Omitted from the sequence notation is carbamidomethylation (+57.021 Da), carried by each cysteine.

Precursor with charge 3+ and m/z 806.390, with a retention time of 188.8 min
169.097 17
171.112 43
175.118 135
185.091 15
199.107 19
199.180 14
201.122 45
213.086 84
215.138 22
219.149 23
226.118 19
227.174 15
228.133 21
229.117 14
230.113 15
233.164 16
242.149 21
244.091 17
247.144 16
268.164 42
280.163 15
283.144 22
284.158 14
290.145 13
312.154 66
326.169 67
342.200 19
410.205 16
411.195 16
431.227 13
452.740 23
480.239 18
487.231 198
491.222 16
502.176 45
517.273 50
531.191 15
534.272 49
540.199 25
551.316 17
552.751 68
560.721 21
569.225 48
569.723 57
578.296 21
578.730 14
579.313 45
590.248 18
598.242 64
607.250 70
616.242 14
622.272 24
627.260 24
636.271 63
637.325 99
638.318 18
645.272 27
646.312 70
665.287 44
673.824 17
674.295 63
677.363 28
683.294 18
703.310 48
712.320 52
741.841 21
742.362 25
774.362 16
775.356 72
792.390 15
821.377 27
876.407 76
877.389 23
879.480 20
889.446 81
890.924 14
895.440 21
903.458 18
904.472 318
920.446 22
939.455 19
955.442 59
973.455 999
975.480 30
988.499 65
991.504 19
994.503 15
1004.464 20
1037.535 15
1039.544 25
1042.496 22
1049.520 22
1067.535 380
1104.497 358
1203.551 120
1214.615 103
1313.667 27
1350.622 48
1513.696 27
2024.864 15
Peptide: DPIPDVPAVYFVMPTEENIDR 99%
Mods: none | Chemical formula: C109H165N25O35S | Bond coverage: 14 of 20 | Protein's organism: Homo sapiens | Neutral mass: 2416.148 Da | Order not fixed by the main ion series: D1-P2, P4-V6, P7-V9, N18-I19
Annotated peaks: 175.118 -> y1+, 290.145 -> y2+, 517.273 -> y4+, 646.312 -> y5+, 775.356 -> y6+, 876.407 -> y7+, 973.455 -> y8+, 487.231 -> y8++, 1104.497 -> y9+, 552.751 -> y9++, 1203.551 -> y10+, 1350.622 -> y11+, 1513.696 -> y12+, 890.924 -> y15++, 213.086 -> b2+, 326.169 -> b3+, 637.325 -> b6+, 904.472 -> b9+, 1067.535 -> b10+, 1214.615 -> b11+, 1313.667 -> b12+, 955.442 -> y8-H2O+, 1049.520 -> b10-H2O+, 185.091 -> a2+, 1039.544 -> a10+, 169.097 -> PA internal, 171.112 -> AV internal, 199.107 -> PT internal, 201.122 -> ID-CO internal, 219.149 -> FV-CO internal, 228.133 -> NI internal, 229.117 -> ID internal, 244.091 -> EN internal, 247.144 -> FV internal, 268.164 -> VPA internal, 312.154 -> PDV internal, 410.205 -> VYF internal, 431.227 -> PAVY internal, 578.296 -> PAVYF internal, 579.313 -> PDVPAV internal, 677.363 -> PAVYFV internal

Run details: Source organism: Homo sapiens. The sample: material: cultured cells; medium: RPMI 1640 with 10% fetal calf serum. Proteolytic enzyme: trypsin. The fragments were produced by HCD.